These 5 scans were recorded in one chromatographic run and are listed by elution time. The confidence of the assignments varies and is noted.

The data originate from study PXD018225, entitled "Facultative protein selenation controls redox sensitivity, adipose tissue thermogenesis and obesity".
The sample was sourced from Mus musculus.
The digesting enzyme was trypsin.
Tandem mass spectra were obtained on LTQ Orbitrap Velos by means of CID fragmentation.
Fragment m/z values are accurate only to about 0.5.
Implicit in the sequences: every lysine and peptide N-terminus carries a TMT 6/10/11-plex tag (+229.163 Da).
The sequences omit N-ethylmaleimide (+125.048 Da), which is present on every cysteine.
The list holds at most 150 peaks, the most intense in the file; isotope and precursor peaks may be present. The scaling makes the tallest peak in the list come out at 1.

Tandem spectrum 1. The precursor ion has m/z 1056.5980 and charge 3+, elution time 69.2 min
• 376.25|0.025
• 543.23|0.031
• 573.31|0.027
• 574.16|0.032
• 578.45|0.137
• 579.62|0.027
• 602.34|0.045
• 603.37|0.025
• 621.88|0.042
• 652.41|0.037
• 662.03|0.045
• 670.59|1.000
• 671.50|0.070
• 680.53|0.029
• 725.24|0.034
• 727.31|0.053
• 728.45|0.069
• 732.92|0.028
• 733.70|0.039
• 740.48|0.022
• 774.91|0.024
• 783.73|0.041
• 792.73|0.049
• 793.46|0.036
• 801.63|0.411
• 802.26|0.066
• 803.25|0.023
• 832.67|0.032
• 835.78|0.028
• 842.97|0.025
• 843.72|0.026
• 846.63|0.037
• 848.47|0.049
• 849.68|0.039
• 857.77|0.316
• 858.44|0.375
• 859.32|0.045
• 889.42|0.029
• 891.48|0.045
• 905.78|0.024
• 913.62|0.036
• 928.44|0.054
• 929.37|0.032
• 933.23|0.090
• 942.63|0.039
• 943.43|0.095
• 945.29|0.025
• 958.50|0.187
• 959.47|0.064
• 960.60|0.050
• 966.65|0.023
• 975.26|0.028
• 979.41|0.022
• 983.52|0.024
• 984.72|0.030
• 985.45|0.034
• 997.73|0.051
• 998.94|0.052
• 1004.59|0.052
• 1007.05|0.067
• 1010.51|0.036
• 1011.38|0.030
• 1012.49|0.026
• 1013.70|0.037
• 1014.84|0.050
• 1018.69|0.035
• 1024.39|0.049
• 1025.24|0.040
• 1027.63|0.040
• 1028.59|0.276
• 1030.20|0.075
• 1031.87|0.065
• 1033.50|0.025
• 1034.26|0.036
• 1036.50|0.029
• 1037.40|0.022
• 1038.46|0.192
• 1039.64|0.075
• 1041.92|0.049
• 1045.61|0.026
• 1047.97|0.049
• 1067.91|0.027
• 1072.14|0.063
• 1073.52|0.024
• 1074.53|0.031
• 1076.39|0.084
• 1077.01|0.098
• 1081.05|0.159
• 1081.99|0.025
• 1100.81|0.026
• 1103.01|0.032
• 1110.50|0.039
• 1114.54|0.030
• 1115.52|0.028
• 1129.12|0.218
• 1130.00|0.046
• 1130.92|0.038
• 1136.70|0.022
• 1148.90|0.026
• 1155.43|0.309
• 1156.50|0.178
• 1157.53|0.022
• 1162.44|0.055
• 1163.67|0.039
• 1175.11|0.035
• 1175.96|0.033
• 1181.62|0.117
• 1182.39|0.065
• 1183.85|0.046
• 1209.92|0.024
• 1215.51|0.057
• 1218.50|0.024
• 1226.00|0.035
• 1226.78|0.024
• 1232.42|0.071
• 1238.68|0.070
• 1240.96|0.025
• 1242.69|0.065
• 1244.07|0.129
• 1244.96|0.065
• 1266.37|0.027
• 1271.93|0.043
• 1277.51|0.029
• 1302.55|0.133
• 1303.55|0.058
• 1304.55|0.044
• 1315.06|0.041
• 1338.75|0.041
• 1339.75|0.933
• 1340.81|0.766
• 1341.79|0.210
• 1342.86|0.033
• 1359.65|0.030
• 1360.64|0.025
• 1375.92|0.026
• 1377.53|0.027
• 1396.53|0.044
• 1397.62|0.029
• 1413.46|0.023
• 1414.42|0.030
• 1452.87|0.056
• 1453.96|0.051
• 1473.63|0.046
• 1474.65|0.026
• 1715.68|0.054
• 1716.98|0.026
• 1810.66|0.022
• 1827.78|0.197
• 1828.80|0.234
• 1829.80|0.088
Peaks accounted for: 376.25 y1 +K, 832.67 y3 +VK, 1242.69 y7, 1339.75 y8 +P, 670.59 y8(2+), 1452.87 y9 +I, 933.23 y13(2+), 928.44 b6, 1155.43 b8 +QV, 578.45 b8(2+), 1302.55 b9 +F, 1359.65 b10 +G, 1473.63 b11 +N, 801.63 b12(2+) +Q, 857.77 b13(2+) +L, 1827.78 b14 +I, 943.43 y4-NH3, 1038.46 b7-H2O, 929.37 b6 iso1, 1039.64 b7-H2O iso1, 1156.50 b8 iso1, 1303.55 b9 iso1, 1340.81 y8 iso1, 1360.64 b10 iso1, 1453.96 y9 iso1, 1474.65 b11 iso1, 1828.80 b14 iso1
Proposed peptide: AACQEAQVFGNQLIPPNAQVKK at M+1
Reliability: uncertain, 55%
Other contenders: AACQEAQVFGNQ[Deamidated]LIPPNAQVKK [outside chance, 30%]; AACQEAQVFGN[Deamidated]QLIPPNAQVKK [outside chance, 10%]
A deamidated peptide is hard to tell from a heavier isotope of the unmodified one.
Protein's organism: Mus musculus

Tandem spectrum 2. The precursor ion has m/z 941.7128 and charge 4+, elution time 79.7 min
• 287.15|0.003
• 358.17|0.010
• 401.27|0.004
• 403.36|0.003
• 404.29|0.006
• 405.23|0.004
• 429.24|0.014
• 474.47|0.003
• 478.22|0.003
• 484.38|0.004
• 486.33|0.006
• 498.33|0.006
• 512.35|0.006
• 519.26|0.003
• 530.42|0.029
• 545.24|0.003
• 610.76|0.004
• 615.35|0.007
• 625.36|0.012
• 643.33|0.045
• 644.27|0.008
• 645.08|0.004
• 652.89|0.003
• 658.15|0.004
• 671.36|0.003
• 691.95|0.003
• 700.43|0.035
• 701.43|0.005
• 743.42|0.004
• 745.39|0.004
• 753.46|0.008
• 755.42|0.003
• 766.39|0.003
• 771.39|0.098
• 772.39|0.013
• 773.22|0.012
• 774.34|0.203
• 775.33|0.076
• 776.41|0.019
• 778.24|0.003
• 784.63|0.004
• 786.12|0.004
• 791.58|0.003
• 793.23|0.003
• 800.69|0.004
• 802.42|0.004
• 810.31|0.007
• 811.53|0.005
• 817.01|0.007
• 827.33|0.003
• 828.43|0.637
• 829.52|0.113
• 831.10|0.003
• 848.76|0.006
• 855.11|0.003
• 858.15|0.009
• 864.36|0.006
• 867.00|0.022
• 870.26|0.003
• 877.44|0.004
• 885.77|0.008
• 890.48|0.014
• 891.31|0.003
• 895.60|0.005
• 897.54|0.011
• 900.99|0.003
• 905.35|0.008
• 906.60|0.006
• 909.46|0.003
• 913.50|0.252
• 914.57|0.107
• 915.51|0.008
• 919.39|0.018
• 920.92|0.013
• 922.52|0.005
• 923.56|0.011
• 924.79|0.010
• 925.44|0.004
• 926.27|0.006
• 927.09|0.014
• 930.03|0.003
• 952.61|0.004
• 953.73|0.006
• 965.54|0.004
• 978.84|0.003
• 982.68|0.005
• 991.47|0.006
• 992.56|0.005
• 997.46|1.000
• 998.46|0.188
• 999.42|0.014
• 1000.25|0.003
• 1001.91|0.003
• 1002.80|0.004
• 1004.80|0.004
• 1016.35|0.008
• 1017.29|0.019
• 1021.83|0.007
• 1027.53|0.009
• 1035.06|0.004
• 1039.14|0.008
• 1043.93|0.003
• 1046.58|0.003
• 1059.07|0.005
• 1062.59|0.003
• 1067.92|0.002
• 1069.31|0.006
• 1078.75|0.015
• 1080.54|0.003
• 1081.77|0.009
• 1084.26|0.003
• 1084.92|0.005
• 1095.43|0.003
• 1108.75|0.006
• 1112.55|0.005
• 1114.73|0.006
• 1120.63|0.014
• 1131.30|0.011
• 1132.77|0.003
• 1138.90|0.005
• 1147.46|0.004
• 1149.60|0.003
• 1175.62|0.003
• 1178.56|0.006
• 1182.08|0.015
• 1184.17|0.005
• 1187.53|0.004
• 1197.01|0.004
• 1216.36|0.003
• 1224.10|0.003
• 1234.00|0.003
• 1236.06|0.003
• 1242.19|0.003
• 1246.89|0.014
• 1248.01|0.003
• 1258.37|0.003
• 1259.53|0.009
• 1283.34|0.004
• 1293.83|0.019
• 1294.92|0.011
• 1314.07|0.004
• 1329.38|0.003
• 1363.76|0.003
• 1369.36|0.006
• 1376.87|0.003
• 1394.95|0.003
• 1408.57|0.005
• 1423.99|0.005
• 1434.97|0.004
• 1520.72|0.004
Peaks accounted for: 867.00 y15(2+), 997.46 y25(3+), 530.42 b4, 774.34 b6 +ED, 775.33 b6 iso1
Proposed peptide: GGGEEDPREDEEEEEDELLRAPPLLPLDTQR at M+1
Reliability: favoured, 70%

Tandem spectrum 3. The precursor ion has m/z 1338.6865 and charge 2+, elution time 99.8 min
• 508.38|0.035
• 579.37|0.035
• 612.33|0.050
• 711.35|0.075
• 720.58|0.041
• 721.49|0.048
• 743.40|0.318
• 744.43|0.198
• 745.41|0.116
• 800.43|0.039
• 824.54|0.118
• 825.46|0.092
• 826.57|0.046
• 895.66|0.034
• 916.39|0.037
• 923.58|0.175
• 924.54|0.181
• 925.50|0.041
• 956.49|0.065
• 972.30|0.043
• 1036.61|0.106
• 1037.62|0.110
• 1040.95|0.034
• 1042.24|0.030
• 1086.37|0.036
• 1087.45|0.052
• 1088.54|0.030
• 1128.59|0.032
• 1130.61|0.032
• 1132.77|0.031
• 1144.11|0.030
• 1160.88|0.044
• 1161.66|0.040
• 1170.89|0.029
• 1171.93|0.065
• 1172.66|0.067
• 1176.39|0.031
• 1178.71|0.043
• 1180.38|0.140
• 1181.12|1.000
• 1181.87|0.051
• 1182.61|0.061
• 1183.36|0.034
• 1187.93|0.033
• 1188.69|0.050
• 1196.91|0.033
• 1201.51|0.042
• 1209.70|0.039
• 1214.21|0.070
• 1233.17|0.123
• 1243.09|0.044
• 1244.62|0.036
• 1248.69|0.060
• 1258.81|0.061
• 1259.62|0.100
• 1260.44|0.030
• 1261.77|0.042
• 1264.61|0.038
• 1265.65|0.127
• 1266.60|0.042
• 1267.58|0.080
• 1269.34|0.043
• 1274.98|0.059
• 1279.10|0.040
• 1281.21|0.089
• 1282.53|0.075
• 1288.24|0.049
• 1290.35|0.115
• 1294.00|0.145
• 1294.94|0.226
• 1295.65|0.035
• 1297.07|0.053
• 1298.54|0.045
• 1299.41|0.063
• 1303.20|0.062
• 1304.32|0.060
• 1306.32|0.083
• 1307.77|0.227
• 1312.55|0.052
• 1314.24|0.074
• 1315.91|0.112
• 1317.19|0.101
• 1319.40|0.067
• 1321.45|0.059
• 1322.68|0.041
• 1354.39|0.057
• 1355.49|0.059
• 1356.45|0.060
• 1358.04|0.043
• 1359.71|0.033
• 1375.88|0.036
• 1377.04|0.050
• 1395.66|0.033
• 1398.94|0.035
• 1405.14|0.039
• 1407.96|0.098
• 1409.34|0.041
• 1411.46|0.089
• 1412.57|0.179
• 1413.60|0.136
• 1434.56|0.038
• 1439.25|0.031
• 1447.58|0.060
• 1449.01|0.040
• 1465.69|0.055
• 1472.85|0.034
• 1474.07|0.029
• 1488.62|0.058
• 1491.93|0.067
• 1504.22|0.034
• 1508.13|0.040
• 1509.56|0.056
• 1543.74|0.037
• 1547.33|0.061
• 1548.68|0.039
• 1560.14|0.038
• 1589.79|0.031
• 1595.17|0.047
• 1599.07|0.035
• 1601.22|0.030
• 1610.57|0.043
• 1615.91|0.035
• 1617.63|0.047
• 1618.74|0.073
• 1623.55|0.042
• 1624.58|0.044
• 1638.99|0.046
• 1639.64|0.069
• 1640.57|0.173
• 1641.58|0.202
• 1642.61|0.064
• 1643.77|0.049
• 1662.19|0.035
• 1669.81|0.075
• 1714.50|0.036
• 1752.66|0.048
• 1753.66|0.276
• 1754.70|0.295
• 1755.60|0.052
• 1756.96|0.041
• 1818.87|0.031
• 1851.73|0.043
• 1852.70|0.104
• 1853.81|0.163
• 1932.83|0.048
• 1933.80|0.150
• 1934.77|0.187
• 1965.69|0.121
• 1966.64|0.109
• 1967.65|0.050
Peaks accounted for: 743.40 y6, 972.30 y9 +GGD, 1087.45 y10 +N[Deamidated], 1201.51 y11 +N, 1355.49 y13 +PG, 1412.57 y14 +G, 1640.57 y15 +C, 1753.66 y16 +I, 1852.70 y17 +V, 1965.69 y18 +L, 1180.38 y22(2+), 612.33 b4, 711.35 b5 +V, 824.54 b6 +L, 923.58 b7 +V, 1036.61 b8 +I, 1264.61 b9 +C, 1589.79 b13, 1818.87 b16 +N[Deamidated]GG, 1933.80 b17 +D, 1623.55 y15-NH3, 744.43 y6 iso1, 1088.54 y10 iso1, 1356.45 y13 iso1, 1413.60 y14 iso1, 1624.58 y15-NH3 iso1, 1641.58 y15 iso1, 1754.70 y16 iso1, 1934.77 b17 iso1, 1966.64 y18 iso1
Proposed peptide: SPPTVLVICGPGNN[Deamidated]GGDGLVCAR
Reliability: probable, 85%
Protein's organism: Mus musculus

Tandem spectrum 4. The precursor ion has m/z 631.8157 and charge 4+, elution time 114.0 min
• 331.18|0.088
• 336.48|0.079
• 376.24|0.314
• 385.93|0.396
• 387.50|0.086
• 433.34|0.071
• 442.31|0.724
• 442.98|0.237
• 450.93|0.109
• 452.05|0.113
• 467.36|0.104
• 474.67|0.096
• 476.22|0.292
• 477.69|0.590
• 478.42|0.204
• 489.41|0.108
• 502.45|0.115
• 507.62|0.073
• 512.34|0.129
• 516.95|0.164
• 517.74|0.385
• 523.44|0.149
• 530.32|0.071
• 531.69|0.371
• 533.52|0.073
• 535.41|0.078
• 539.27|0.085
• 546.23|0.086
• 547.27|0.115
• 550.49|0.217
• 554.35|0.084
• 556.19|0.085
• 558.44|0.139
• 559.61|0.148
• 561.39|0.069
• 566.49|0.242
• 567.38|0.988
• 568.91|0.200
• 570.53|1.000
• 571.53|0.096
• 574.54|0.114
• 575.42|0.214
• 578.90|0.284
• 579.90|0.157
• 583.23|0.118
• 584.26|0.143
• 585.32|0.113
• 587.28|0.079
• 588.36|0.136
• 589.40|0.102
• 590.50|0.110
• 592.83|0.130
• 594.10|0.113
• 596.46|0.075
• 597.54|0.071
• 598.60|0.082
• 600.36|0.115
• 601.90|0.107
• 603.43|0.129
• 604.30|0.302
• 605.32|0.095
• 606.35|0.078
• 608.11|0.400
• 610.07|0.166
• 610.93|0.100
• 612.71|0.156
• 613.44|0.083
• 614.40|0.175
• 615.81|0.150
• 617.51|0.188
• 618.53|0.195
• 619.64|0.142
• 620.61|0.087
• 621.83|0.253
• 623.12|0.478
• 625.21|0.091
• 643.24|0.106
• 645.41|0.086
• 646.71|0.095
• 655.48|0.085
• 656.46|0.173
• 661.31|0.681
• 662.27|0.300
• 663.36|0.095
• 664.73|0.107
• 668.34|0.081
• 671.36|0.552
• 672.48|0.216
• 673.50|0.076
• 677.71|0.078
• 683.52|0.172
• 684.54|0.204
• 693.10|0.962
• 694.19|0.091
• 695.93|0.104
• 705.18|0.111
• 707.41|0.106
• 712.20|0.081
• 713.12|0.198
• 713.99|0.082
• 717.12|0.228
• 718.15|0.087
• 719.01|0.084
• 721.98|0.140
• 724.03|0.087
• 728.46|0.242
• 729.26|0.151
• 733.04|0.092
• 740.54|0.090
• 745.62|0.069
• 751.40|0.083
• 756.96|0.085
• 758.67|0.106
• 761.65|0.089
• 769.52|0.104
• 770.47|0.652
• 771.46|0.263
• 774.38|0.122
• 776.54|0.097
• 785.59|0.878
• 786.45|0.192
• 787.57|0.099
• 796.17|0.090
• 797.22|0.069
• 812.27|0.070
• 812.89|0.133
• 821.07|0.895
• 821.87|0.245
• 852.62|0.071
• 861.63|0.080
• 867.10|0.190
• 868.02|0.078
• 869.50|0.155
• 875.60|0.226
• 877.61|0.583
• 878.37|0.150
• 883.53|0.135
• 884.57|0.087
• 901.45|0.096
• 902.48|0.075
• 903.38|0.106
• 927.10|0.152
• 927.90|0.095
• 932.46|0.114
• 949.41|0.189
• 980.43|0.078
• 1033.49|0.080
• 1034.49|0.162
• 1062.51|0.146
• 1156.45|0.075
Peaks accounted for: 476.22 y3 +WDR, 604.30 y4 +Q, 661.31 y5 +G, 774.38 y6 +I, 1156.45 y9 +GPC, 693.10 y10(2+) +C, 728.46 y11(2+) +A, 785.59 y12(2+) +N, 821.07 y13(2+) +A, 877.61 y14(2+) +L, 927.10 y15(2+) +V, 671.36 b5, 770.47 b6 +V, 883.53 b7 +L, 570.53 b10(2+) +ANA, 713.12 b12(2+) +CG, 761.65 b13(2+) +P, 875.60 b14(2+) +C, 587.28 y4-NH3, 561.39 b10-H2O(2+), 530.32 a4, 605.32 y4 iso1, 662.27 y5 iso1, 672.48 b5 iso1, 771.46 b6 iso1, 884.57 b7 iso1
Proposed peptide: DVGGIVLANACGPCIGQWDR at M+1
Reliability: secure, 98%
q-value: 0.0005 | Protein's organism: Mus musculus

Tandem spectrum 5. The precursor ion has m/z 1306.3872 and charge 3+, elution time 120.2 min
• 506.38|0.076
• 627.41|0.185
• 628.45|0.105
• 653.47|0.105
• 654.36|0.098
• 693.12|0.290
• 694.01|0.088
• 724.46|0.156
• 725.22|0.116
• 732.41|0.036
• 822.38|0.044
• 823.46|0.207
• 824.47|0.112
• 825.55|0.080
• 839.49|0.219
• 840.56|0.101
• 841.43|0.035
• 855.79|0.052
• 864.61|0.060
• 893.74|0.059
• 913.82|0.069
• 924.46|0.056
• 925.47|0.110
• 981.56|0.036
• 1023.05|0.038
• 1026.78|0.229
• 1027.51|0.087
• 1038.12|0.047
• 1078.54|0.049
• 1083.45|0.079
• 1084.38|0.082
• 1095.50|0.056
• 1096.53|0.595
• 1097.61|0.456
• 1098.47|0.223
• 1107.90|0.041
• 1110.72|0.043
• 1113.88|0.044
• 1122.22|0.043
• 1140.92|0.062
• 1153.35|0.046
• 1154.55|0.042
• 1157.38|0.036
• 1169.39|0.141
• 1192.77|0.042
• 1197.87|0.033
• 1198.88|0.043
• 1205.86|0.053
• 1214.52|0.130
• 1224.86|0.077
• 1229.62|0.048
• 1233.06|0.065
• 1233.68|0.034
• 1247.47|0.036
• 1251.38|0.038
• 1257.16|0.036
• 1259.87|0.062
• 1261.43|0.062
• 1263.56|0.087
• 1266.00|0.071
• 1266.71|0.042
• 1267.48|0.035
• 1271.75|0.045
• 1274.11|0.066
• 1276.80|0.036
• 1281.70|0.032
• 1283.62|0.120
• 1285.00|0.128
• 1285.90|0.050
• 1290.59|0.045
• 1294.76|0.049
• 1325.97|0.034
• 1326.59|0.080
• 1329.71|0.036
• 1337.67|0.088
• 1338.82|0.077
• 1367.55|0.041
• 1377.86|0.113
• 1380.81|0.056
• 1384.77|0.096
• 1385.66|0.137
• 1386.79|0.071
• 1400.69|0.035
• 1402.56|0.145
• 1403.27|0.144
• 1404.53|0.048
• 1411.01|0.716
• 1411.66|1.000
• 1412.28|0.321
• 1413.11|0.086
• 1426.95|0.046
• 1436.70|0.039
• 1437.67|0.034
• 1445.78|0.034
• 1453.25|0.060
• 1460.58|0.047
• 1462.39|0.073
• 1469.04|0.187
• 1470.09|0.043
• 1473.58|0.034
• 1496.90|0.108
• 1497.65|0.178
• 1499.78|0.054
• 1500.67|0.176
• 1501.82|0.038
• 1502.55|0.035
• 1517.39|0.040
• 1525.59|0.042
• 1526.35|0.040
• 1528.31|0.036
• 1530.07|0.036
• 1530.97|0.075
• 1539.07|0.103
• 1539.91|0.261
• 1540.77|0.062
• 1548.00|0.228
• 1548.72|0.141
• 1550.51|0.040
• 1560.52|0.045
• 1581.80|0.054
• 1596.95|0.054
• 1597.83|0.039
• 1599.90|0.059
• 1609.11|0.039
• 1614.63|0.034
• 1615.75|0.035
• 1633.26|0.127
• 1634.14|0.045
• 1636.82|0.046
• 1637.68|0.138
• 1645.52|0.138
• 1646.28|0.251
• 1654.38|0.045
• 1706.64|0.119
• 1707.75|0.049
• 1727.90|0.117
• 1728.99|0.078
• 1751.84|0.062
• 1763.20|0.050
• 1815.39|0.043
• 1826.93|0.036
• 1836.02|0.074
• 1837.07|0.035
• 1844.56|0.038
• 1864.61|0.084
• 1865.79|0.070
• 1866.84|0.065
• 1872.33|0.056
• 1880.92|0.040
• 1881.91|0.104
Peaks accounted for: 627.41 y5, 839.49 y7 +PD, 1384.77 y10 +TSK, 693.12 y10(2+), 1499.78 y11 +D, 1026.78 y16(2+), 1169.39 y19(2+) +GNN, 1411.01 y24(2+), 1496.90 y26(2+) +GN[Deamidated], 1596.95 y28(2+) +VT, 506.38 b2 +YL, 653.47 b3 +F, 823.46 b5 +AV, 924.46 b6 +T, 981.56 b7 +G, 1096.53 b8 +N[Deamidated], 1337.67 b11 +GLA, 1636.82 b14 +NQG, 1645.52 b27(2+), 1078.54 b8-H2O, 724.46 b4 or y6-H2O, 824.47 b5 iso1, 840.56 y7 iso1, 1097.61 b8 iso1, 1338.82 b11 iso1
Proposed peptide: YLFAVTGN[Deamidated]GLANQGNNPEVQVDTSKPDILILR at M+1
Reliability: probable, 90%
Protein's organism: Mus musculus